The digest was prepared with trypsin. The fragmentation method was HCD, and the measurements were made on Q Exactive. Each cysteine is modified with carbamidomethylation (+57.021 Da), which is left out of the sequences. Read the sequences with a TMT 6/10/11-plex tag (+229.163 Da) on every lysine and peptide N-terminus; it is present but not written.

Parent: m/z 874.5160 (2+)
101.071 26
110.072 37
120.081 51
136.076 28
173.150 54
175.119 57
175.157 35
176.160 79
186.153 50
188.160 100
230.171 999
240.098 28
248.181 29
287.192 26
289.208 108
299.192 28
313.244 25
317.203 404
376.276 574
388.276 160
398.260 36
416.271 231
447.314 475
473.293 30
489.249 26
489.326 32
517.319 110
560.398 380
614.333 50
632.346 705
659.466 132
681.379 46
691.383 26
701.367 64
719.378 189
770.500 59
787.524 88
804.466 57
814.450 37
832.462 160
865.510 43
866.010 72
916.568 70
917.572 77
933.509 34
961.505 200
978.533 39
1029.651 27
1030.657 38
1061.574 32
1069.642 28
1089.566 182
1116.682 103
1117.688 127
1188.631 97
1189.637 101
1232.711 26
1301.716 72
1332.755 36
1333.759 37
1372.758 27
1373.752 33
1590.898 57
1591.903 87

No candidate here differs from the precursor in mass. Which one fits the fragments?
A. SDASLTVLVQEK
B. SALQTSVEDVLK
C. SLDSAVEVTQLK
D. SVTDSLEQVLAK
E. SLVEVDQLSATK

Choice D, SVTDSLEQVLAK. Series b and y, matched ions: 3 for A, 3 for B, 5 for C, 20 for D and 3 for E.

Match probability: 99%
Ion assignments:
  376.276 y1+
  447.314 y2+
  560.398 y3+
  659.466 y4+
  787.524 y5+
  916.568 y6+
  1029.651 y7+
  1116.682 y8+
  1332.755 y10+
  317.203 b1+
  416.271 b2+
  517.319 b3+
  632.346 b4+
  719.378 b5+
  832.462 b6+
  961.505 b7+
  1089.566 b8+
  1188.631 b9+
  1301.716 b10+
  1372.758 b11+
  770.500 y5-NH3+
  398.260 b2-H2O+
  614.333 b4-H2O+
  701.367 b5-H2O+
  814.450 b6-H2O+
  289.208 a1+
  388.276 a2+
  489.326 a3+
  691.383 a5+
  804.466 a6+
  933.509 a7+
  1061.574 a8+
  865.510 precursor-H2O++
  101.071 immonium Q
  230.171 cleaved tag
  866.010 precursor-H2O++ isotope
  917.572 y6+ isotope
  1117.688 y8+ isotope
  1189.637 b9+ isotope
  1333.759 y10+ isotope
  1373.752 b11+ isotope